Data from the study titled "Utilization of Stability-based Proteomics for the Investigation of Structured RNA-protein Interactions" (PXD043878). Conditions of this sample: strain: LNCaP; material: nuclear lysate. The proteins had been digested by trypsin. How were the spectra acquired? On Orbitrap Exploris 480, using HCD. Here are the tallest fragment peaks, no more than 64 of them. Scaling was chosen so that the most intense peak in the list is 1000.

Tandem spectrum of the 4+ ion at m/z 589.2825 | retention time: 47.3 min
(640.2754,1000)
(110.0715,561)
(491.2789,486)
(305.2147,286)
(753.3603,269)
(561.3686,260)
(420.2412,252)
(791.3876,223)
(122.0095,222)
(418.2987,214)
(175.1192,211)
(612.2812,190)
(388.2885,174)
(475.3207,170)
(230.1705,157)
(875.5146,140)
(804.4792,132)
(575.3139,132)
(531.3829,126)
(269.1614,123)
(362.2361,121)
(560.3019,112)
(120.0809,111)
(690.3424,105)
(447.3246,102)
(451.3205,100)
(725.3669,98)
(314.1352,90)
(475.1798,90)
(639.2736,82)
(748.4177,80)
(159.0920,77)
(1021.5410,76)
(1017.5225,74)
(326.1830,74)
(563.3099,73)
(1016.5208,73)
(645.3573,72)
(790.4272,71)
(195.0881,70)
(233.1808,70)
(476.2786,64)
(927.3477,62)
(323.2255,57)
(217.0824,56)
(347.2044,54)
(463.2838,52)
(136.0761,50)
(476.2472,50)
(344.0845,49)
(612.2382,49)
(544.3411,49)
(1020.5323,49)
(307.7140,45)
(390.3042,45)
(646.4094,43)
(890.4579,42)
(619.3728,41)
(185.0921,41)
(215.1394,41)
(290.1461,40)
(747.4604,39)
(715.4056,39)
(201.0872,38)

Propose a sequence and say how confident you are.
(tmtpro)-DAC(mmts)IIEK(tmtpro)GEEHC(mmts)GHL 99%

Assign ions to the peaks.
110.0715 imm. H | 269.1614 y2 | 305.2147 intact tag | 326.1830 y3 | 344.0845 int. HC(mmts)G | 420.2412 b1 | 463.2838 a2 | 475.1798 y4 | 491.2789 b2 | 612.2382 y5 | 612.2812 a3 | 619.3728 int. EK(tmtpro)G | 640.2754 b3 | 725.3669 a4 | 748.4177 int. EK(tmtpro)GE | 753.3603 b4 | 927.3477 y8